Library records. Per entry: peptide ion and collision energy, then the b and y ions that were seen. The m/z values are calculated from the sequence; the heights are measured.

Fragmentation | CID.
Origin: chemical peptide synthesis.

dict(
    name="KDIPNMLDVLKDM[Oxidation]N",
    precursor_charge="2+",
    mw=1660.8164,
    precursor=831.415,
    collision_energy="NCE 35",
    peaks={244.129: (7, "b2"), 280.096: (8, "y2"), 357.213: (44, "b3"), 395.123: (17, "y3"), 454.266: (3, "b4"), 464.234: (3, "b8 2+"), 482.244: (3, "y8 2+"), 513.768: (2, "b9 2+"), 523.218: (43, "y4"), 547.765: (1, "y9 2+"), 568.309: (9, "b5"), 570.310: (5, "b10 2+"), 634.358: (4, "b11 2+"), 636.302: (44, "y5"), 653.312: (26, "y11 2+"), 691.871: (40, "b12 2+"), 699.349: (26, "b6"), 709.855: (31, "y12 2+"), 735.371: (62, "y6"), 765.389: (72, "b13 2+"), 767.368: (15, "y13 2+"), 812.433: (44, "b7"), 850.398: (36, "y7"), 927.460: (75, "b8"), 963.482: (27, "y8"), 1026.529: (54, "b9"), 1094.522: (15, "y9"), 1139.613: (75, "b10"), 1208.565: (7, "y10"), 1267.708: (38, "b11"), 1305.618: (100, "y11"), 1382.735: (26, "b12"), 1418.702: (17, "y12"), 1529.770: (1, "b13"), 1533.729: (11, "y13")}
)

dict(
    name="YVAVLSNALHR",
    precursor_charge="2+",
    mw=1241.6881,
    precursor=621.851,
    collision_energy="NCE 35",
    peaks={175.119: (1, "y1"), 263.139: (27, "b2"), 305.675: (1, "y5 2+"), 312.178: (16, "y2"), 334.176: (36, "b3"), 349.191: (1, "y6 2+"), 405.733: (26, "y7 2+"), 425.262: (18, "y3"), 433.245: (16, "b4"), 455.267: (17, "y8 2+"), 490.785: (87, "y9 2+"), 496.299: (29, "y4"), 534.795: (1, "b10 2+"), 540.320: (11, "y10 2+"), 546.329: (11, "b5"), 610.342: (17, "y5"), 633.361: (1, "b6"), 697.374: (84, "y6"), 747.404: (1, "b7"), 810.458: (100, "y7"), 818.441: (6, "b8"), 909.526: (23, "y8"), 931.525: (5, "b9"), 980.564: (43, "y9"), 1068.584: (17, "b10"), 1079.632: (1, "y10")}
)

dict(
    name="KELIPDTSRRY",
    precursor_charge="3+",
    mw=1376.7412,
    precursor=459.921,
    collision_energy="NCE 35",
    peaks={182.081: (1, "y1"), 258.145: (1, "b2"), 291.161: (1, "y4 2+"), 291.186: (1, "b5 2+"), 338.182: (1, "y2"), 341.685: (59, "y5 2+"), 348.700: (1, "b6 2+"), 371.229: (1, "b3"), 399.199: (1, "y6 2+"), 399.224: (1, "b7 2+"), 442.740: (1, "b8 2+"), 447.725: (7, "y7 2+"), 484.313: (2, "b4"), 494.283: (1, "y3"), 504.267: (6, "y8 2+"), 560.809: (52, "y9 2+"), 581.315: (1, "y4"), 581.366: (1, "b5"), 598.841: (1, "b10 2+"), 625.330: (100, "y10 2+"), 682.363: (1, "y5"), 696.393: (9, "b6"), 797.390: (1, "y6"), 797.440: (1, "b7"), 884.472: (1, "b8"), 894.443: (1, "y7"), 1007.527: (1, "y8")}
)